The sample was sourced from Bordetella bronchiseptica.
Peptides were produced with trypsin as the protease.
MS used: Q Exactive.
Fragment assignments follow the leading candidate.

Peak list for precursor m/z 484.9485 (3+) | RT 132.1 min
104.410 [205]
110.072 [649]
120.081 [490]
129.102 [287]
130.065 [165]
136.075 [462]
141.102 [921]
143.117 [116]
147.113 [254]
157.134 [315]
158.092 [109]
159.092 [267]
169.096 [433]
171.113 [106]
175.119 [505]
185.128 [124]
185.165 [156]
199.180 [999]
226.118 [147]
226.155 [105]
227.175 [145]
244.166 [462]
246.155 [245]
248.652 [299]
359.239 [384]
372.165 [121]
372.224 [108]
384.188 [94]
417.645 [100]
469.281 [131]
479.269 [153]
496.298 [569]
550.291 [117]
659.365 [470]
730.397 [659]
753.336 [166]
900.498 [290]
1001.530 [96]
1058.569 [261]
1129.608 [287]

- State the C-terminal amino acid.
  That is arginine (R).

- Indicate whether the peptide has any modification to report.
  No.

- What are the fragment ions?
  110.072  imm(H)
136.075  imm(Y)
141.102  internal PA-CO
143.117  internal GL-CO
157.134  internal LA-CO
158.092  y1-NH3
169.096  internal PA
171.113  internal GL
175.119  y1
185.128  internal LA
199.180  a2
226.118  internal PAG
227.175  b2
246.155  y2
248.652  y4^2+
359.239  y3
372.165  internal AYH
384.188  internal PAGTG
479.269  parent-NH3^3+
496.298  y4
659.365  y5
730.397  y6
900.498  y8
1058.569  y10
1129.608  y11

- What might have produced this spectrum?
  - LIPAGTGLAYHIAR | 99%

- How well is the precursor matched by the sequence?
  The calculated value is m/z 484.9489, and the resulting error is -0.8 ppm.

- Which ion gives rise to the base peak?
  The identity of the m/z 199.180 peak is a2: the first 2 residues (LI), charge 1+, minus CO.

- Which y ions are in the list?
  y1, y2, y3, y4, y5, y6, y8, y10 and y11.

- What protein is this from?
  DNA-directed RNA polymerase subunit beta' (rpoC, Q7WRD8), residues 1355 to 1368.